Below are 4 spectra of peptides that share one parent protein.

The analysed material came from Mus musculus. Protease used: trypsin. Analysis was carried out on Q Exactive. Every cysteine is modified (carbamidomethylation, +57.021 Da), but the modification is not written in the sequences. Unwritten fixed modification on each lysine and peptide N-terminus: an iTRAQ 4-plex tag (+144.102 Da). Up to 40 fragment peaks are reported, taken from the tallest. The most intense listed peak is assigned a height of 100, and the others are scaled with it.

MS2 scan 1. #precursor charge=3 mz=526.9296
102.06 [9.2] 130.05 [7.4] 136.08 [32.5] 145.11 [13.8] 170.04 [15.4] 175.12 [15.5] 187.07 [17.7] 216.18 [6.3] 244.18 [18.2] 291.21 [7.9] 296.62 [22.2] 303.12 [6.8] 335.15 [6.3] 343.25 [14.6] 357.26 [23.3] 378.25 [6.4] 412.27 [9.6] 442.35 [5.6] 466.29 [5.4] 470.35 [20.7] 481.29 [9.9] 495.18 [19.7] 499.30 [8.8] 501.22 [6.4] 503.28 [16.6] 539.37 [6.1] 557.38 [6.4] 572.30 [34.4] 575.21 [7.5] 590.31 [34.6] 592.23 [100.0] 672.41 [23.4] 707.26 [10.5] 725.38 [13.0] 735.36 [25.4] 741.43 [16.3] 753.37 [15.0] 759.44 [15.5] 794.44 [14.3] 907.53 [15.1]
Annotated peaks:
mz,ion
175.12,y1 +R
335.15,y2 +C
495.18,y3 +C
592.23,y4 +P
296.62,y4^2
707.26,y5 +D
244.18,b1 +V
357.26,b2 +L
470.35,b3 +I
557.38,b4 +S
672.41,b5 +D
759.44,b6 +S
575.21,y4-17
539.37,b4-18
741.43,b6-18
216.18,a1
442.35,a3
145.11,cleaved tag
Peptide call: VLISDSLDPCCR
P(correct): 0.99

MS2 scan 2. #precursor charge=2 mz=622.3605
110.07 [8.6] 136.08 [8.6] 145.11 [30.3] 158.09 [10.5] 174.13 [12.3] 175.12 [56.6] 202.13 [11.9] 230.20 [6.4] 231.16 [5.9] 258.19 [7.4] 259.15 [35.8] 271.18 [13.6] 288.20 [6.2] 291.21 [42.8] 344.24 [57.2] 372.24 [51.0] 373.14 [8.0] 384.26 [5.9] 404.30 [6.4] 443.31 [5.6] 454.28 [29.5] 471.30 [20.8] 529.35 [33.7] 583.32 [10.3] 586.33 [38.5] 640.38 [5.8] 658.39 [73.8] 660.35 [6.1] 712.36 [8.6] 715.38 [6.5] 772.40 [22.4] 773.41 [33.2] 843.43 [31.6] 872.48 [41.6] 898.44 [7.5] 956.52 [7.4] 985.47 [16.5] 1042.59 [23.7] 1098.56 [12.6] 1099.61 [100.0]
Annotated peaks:
mz,ion
175.12,y1 +R
288.20,y2 +L
529.35,y5 +GAL
658.39,y6 +E
773.41,y7 +D
872.48,y8 +V
1042.59,y10 +GI
202.13,b1 +G
259.15,b2 +G
372.24,b3 +I
471.30,b4 +V
586.33,b5 +D
715.38,b6 +E
772.40,b7 +G
843.43,b8 +A
956.52,b9 +L
158.09,y1-17
271.18,y2-17
384.26,y3-17
640.38,y6-18
174.13,a1
231.16,a2
344.24,a3
443.31,a4
373.14,internal DEGA
145.11,cleaved tag
Peptide call: GGIVDEGALLR
P(correct): 0.99

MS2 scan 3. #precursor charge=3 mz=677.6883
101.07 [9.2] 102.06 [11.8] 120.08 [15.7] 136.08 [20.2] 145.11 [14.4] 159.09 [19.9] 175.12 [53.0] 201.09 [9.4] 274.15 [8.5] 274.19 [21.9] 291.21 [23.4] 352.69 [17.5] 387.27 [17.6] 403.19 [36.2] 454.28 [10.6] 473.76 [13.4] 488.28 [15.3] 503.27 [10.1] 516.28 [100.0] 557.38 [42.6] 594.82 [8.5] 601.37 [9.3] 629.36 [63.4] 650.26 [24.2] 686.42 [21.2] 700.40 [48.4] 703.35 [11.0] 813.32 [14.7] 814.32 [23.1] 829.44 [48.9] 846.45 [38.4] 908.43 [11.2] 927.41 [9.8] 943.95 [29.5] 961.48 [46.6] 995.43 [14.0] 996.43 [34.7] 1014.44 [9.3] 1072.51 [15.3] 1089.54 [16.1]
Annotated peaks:
mz,ion
175.12,y1 +R
274.19,y2 +V
387.27,y3 +I
557.38,y5 +GL
686.42,y6 +E
846.45,y7 +C
961.48,y8 +D
1089.54,y9 +Q
274.15,b1 +E
403.19,b2 +E
516.28,b3 +L
629.36,b4 +I
700.40,b5 +A
829.44,b6 +E
1072.51,y9-17
488.28,a3
601.37,a4
201.09,internal AE
101.07,imm. Q
102.06,imm. E
145.11,cleaved tag
Peptide call: EELIAELQDCEGLIVR
P(correct): 0.99

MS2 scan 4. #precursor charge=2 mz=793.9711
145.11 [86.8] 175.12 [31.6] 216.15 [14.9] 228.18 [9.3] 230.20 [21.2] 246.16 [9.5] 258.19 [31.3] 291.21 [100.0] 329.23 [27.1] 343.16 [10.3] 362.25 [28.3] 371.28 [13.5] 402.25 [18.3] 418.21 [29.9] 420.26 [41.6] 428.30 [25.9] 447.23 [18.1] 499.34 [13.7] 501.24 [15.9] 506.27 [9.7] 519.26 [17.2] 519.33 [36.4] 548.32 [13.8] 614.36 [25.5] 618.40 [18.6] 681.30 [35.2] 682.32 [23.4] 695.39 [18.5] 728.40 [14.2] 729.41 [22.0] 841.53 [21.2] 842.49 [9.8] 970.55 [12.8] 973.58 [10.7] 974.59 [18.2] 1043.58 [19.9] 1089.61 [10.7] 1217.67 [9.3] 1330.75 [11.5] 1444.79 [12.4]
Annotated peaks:
mz,ion
291.21,y1 +K
420.26,y2 +E
519.33,y3 +V
618.40,y4 +V
973.58,y8
258.19,b1 +I
371.28,b2 +L
499.34,b3 +Q
614.36,b4 +D
728.40,b6 +GG
402.25,y2-18
841.53,y6-18
230.20,a1
343.16,internal DGGL
145.11,cleaved tag
Peptide call: ILQDGGLQVVEK
P(correct): 0.99

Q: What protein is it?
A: D-3-phosphoglycerate dehydrogenase (Phgdh, Q61753).

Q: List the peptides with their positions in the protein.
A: VLISDSLDPCCR (9-20), ILQDGGLQVVEK (22-33), EELIAELQDCEGLIVR (39-54), GGIVDEGALLR (237-247).

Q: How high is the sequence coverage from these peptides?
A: Sequence coverage: 51/533 residues, 10%.